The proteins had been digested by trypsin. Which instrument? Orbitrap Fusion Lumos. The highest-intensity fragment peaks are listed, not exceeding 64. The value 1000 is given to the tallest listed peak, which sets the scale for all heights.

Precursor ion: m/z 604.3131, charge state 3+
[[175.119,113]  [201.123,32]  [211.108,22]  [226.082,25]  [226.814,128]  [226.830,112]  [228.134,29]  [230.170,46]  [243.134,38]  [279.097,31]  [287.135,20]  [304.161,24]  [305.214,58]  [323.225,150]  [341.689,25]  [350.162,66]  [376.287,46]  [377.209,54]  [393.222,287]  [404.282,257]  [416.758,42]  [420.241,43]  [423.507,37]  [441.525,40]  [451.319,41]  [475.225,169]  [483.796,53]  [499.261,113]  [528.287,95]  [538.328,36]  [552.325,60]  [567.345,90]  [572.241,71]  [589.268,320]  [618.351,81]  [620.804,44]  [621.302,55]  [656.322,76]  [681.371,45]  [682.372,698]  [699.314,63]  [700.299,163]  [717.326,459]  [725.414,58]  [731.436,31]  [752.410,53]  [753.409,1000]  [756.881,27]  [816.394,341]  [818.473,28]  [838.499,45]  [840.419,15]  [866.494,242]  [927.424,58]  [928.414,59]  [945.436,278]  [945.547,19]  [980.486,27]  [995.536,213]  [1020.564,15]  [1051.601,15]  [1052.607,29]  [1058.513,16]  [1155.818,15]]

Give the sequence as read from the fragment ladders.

For precursor m/z 604.3131 and charge 3+: neutral mass 1809.917 Da.

y series | from C-terminus | start H2O + H+ (19.018):
y1 175.119: +156.101 = R
y2 304.161: +129.042 = E
y4 475.225: +171.064 = a gap that may be G + N (this step gives no order)
y5 589.268: +114.043 = N
y6 717.326: +128.058 = Q
y7 816.394: +99.068 = V
y8 945.436: +129.042 = E
y9 1058.513: +113.077 = L/I
Between the last y ion and the whole peptide (MH+): 752.41 = an open gap

b ions in order from the N-terminus, measured from a proton (1.007):
b1 404.282: +403.275 = V with the terminal +304.21
b2 567.345: +163.063 = Y
b3 682.372: +115.027 = D
b4 753.409: +71.037 = A
b5 866.494: +113.085 = L/I
b6 995.536: +129.042 = E

Combined: (+304.21)-VYDALEVQN{171.064}ER. These steps give only the mass of each gap. Read L as L or I.

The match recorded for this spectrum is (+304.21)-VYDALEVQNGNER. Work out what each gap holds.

171.064 = GN (calculated 171.064)
Peptide mass: 1809.918 Da (calculated).

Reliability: 0.99
What each peak is:
y1+	175.12
internal-VQ	228.13
internal-LE	243.13
internal-YD	279.10
y2-NH3+	287.14
y2+	304.16
whole tag	305.21
y6-H2O++	350.16
a1+	376.29
b1+	404.28
y4+	475.23
b2+	567.35
y5-NH3+	572.24
y5+	589.27
b3+	682.37
y6-H2O+	699.31
y6-NH3+	700.30
y6+	717.33
a4+	725.41
b4+	753.41
y7+	816.39
a5+	838.50
b5+	866.49
y8-H2O+	927.42
y8-NH3+	928.41
y8+	945.44
b6+	995.54
y9+	1058.51